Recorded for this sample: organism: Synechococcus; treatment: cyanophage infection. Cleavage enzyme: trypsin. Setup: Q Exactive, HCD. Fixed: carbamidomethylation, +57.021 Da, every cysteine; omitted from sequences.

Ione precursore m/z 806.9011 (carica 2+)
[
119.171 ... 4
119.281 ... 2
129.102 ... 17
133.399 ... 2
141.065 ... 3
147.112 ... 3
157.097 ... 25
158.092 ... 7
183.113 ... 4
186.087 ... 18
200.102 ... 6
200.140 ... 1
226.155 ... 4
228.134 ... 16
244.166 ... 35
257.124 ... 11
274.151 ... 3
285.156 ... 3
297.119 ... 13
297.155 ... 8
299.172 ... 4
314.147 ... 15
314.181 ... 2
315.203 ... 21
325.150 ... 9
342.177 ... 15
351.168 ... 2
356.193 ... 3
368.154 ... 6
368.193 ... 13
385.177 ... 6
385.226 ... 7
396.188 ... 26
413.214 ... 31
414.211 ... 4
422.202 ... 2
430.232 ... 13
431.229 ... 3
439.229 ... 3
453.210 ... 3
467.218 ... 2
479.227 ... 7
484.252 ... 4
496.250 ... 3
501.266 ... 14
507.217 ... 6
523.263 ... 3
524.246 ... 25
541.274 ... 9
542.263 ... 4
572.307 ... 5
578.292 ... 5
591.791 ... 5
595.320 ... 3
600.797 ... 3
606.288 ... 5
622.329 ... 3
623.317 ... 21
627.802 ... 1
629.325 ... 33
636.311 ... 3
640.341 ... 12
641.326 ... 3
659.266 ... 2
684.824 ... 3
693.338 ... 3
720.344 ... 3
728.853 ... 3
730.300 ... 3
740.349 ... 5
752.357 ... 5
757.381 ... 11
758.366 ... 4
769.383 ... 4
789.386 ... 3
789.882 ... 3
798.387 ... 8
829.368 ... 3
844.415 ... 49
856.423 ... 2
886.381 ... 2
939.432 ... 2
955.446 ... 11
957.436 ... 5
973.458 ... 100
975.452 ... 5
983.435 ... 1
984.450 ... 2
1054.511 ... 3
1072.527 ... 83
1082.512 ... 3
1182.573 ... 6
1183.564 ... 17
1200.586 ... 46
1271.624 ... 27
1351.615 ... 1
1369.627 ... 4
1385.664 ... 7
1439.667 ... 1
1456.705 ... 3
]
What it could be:
1) GVANAQVESQGAADAPK, firm
Elemental formula: C66H109N21O26 | Theoretical neutral mass: 1611.7853 Da | Precursor error: +1.5 ppm | Intensity explained: 83% | Bond coverage: 15 of 16 | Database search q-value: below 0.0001 | Neutral mass: 1611.788 Da
Peaks accounted for: {"y1": 147.112, "y2": 244.166, "y3": 315.203, "y4": 430.232, "y5": 501.266, "y6": 572.307, "y7": 629.325, "y8": 757.381, "y9": 844.415, "y10": 973.458, "y11": 1072.527, "y12": 1200.586, "y12++": 600.797, "y13": 1271.624, "y13++": 636.311, "y14": 1385.664, "y14++": 693.338, "y15": 1456.705, "y15++": 728.853, "b2": 157.097, "b3": 228.134, "b4": 342.177, "b5": 413.214, "b6": 541.274, "b7": 640.341, "b8": 769.383, "b9": 856.423, "b13": 1183.564, "b15": 1369.627, "y2-H2O": 226.155, "y10-H2O": 955.446, "y11-H2O": 1054.511, "y12-H2O": 1182.573, "y12-H2O++": 591.791, "y13-NH3++": 627.802, "y14-NH3++": 684.824, "y15-NH3": 1439.667, "y15-NH3++": 720.344, "b4-NH3": 325.150, "b5-NH3": 396.188, "b6-H2O": 523.263, "b6-NH3": 524.246, "b7-H2O": 622.329, "b7-NH3": 623.317, "b8-NH3": 752.357, "b15-H2O": 1351.615, "a2": 129.102, "a3": 200.140, "a4": 314.181, "p-NH3++": 798.387, "internal-AN-CO": 158.092, "internal-AN": 186.087, "internal-AQ": 200.102, "internal-ANA": 257.124, "internal-VAN": 285.156, "internal-AQV": 299.172, "internal-NAQ": 314.147, "internal-VANA": 356.193}